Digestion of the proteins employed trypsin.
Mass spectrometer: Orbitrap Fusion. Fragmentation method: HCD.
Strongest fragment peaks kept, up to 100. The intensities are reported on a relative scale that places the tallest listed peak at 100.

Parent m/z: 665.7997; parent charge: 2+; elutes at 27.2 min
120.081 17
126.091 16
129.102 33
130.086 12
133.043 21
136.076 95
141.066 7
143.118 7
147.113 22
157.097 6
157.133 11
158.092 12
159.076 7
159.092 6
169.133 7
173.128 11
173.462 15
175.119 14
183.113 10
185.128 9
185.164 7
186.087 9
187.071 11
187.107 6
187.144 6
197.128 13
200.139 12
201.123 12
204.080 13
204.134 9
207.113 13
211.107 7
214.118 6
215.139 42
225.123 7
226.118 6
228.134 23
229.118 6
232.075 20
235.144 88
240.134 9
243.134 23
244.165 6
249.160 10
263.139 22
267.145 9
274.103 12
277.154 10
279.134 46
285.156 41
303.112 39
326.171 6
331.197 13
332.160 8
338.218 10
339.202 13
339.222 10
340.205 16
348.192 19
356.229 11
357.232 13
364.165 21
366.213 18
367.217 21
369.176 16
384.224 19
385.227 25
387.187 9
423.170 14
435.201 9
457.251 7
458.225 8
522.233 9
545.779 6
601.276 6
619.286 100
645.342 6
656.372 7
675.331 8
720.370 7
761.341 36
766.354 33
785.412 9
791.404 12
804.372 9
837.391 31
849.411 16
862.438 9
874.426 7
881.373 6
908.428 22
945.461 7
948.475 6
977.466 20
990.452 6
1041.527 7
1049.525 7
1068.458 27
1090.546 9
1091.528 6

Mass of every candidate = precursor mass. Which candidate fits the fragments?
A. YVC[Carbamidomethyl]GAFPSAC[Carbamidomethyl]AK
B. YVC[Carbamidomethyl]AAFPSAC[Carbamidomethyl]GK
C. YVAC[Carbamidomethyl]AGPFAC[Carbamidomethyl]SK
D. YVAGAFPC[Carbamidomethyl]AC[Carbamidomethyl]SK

It's B: YVC[Carbamidomethyl]AAFPSAC[Carbamidomethyl]GK. Per candidate, the matched b and y ions number 5 for A, 12 for B, 5 for C and 3 for D.

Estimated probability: 99%
Annotated peaks: 147.113 [y1], 204.134 [y2], 364.165 [y3], 435.201 [y4], 522.233 [y5], 619.286 [y6], 766.354 [y7], 837.391 [y8], 908.428 [y9], 1068.458 [y10], 263.139 [b2], 423.170 [b3], 129.102 [y1-H2O], 130.086 [y1-NH3], 187.107 [y2-NH3], 601.276 [y6-H2O], 235.144 [a2], 303.112 [internal C[Carbamidomethyl]AA], 332.160 [internal FPS], 120.081 [Imm-F], 133.043 [Imm-C(cam)], 136.076 [Imm-Y]